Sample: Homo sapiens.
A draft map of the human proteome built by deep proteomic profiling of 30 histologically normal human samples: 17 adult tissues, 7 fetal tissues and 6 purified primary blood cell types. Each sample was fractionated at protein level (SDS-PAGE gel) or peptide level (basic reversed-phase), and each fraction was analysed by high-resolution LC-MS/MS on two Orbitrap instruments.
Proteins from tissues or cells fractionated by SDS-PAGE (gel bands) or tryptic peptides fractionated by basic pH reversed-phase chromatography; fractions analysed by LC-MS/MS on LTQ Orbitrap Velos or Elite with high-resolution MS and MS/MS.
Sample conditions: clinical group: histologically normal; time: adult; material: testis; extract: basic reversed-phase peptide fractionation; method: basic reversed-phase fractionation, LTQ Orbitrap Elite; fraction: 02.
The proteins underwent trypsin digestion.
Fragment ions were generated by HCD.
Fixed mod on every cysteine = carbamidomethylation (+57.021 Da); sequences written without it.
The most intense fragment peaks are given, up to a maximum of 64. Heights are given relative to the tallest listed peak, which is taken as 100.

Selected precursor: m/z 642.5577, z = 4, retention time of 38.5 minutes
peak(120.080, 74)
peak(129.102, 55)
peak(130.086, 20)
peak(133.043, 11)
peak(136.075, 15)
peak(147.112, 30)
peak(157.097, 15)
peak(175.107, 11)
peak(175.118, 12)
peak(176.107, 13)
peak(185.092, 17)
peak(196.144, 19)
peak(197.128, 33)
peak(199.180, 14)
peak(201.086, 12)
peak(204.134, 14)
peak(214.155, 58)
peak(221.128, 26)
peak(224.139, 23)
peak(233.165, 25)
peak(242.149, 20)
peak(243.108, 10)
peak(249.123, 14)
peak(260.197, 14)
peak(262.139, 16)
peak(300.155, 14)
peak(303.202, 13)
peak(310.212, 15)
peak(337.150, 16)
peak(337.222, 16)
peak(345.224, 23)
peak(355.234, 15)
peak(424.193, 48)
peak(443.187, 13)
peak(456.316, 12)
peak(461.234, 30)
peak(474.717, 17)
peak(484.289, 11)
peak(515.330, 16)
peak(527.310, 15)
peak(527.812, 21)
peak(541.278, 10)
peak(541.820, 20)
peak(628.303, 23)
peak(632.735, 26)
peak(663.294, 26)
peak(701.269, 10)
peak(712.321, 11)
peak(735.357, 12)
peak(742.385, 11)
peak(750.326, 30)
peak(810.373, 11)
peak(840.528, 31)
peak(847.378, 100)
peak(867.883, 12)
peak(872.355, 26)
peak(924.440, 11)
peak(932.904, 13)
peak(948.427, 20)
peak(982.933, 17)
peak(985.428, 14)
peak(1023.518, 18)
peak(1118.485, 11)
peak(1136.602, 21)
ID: QLIFTTEDN[Deamidated]GKENKTPSSDAQDK
Estimated confidence: probable
Alternative assignments: QLIFTTEDNGKEN[Deamidated]KTPSSDAQDK - unlikely
Modified residues: deamidation on N9; Formula: C107H171N29O44; Precursor mass error: -0.7 ppm; Backbone bonds with an ion: 12 of 22; Protein match: Translin-associated protein X (TSNAX, Q99598); Residues: 151-173; Species: Homo sapiens; Precursor neutral mass: 2566.202 Da; Order not shown by the fragments: Q1-L2, F4-T5, T6-E7, N9-K14, S18-D19, A20-Q21
Fragment matches for the leading candidate: {"Imm-F": 120.08, "y1-H2O": 129.10, "y1-NH3": 130.09, "y1": 147.11, "int(PS-CO)": 157.10, "int(PS)": 185.09, "a2": 214.16, "int(FT-CO)": 221.13, "b2-H2O": 224.14, "b2": 242.15, "int(FT)": 249.12, "y2": 262.14, "b3-H2O": 337.22, "b3": 355.23, "y8²⁺": 424.19, "y4": 461.23, "y9²⁺": 474.72, "b4-H2O": 484.29, "y6": 663.29, "y7": 750.33, "y15²⁺": 810.37, "y8": 847.38, "y16²⁺": 867.88, "y9": 948.43, "y18²⁺": 982.93}